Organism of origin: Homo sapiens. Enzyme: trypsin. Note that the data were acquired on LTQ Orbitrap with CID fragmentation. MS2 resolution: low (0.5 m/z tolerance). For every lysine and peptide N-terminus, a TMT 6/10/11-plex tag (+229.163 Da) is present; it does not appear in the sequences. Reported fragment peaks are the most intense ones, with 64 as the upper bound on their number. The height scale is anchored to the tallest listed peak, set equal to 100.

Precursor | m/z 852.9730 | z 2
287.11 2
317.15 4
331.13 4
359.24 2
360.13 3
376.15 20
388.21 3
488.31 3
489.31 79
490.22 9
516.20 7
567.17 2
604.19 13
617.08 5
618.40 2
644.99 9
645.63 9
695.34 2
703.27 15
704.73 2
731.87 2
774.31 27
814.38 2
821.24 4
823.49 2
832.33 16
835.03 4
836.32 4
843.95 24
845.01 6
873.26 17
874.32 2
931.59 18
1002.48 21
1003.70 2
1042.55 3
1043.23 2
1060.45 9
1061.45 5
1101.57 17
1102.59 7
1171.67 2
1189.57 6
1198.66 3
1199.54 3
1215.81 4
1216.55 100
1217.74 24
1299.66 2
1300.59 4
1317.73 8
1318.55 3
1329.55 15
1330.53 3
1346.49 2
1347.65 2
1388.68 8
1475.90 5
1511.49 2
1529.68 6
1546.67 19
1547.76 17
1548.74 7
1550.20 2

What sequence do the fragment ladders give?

From precursor m/z 852.9730 and charge 2+, the neutral mass comes to 1703.931 Da.

y ladder, starting at 19.018 for water plus a proton, read from the C-terminus:
y1 376.15: +357.13 = K(+229.16)
y2 489.31: +113.16 = L/I
y3 604.19: +114.88 = D
y4 703.27: +99.08 = V
y5 832.33: +129.06 = E
y6 931.59: +99.26 = V
y7 1060.45: +128.86 = E
y8 1189.57: +129.12 = E
y9 1317.73: +128.16 = Q
y10 1388.68: +70.95 = A
From the final y ion to the whole peptide (MH+): 316.26 = S with the terminal +229.16

The b ions, taken from the N-terminus, build up from a proton (1.007):
b1 317.15: +316.14 = S with the terminal +229.16
b2 388.21: +71.06 = A
b3 516.20: +127.99 = Q
b4 644.99: +128.79 = E
b5 774.31: +129.32 = E
b6 873.26: +98.95 = V
b7 1002.48: +129.22 = E
b8 1101.57: +99.09 = V
b9 1216.55: +114.98 = D
b10 1329.55: +113.00 = L/I
Going from the last b ion to the whole peptide (MH+ minus water): 357.38 = K(+229.16)

The peptide that matches is SAQEEVEVDIK, with a calculated mass of 1703.935 Da. Telling L from I takes more than these masses.

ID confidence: very strong
Fragment matches:
317.15	b1
360.13	a2
376.15	y1
388.21	b2
488.31	a3
489.31	y2
490.22	y2 13C
516.20	b3
604.19	y3
644.99	b4
703.27	y4
774.31	b5
814.38	y5-18
832.33	y5
843.95	p-18^2
873.26	b6
874.32	b6 13C
931.59	y6
1002.48	b7
1042.55	y7-18
1060.45	y7
1061.45	y7 13C
1101.57	b8
1102.59	b8 13C
1171.67	y8-18
1189.57	y8
1198.66	b9-18
1199.54	b9-17
1216.55	b9
1217.74	b9 13C
1299.66	y9-18
1300.59	y9-17
1317.73	y9
1318.55	y9 13C
1329.55	b10
1330.53	b10 13C
1388.68	y10